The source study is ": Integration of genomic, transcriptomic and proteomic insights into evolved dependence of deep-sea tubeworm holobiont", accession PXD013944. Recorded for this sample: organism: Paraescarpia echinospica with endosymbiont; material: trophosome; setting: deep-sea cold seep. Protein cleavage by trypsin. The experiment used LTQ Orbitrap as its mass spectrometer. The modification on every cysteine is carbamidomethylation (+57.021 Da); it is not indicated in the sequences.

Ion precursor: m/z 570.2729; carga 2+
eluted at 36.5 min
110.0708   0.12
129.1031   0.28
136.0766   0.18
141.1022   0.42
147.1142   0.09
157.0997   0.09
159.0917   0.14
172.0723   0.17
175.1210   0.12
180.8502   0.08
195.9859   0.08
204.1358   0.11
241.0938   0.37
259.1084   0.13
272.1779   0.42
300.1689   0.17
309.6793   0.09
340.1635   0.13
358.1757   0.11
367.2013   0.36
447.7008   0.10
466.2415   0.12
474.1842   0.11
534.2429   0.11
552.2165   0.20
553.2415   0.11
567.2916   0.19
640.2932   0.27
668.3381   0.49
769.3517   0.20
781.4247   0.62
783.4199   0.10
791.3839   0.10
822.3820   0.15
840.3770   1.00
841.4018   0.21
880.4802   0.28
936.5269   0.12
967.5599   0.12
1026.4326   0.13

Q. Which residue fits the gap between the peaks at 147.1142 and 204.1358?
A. They sit 57.0216 apart, and that matches glycine (G) (residue mass 57.0215).

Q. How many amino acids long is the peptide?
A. A total of 10 residues.

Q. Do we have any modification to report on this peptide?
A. Nope.

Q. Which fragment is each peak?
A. 129.1031: y1-H2O, 136.0766: imm. Y, 147.1142: y1, 159.0917: imm. W, 204.1358: y2, 272.1779: a2, 300.1689: b2, 367.2013: y3, 640.2932: y6, 840.3770: y8, 1026.4326: y9

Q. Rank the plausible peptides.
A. LWAETGDYGK [99%]
Probable co-eluting peptide: NGSVLTTGFSR, 2+, precursor 569.80. Ions: 172.0723: b2, 175.1210: y1, 358.1757: b4, 466.2415: y4, 567.2916: y5, 668.3381: y6, 781.4247: y7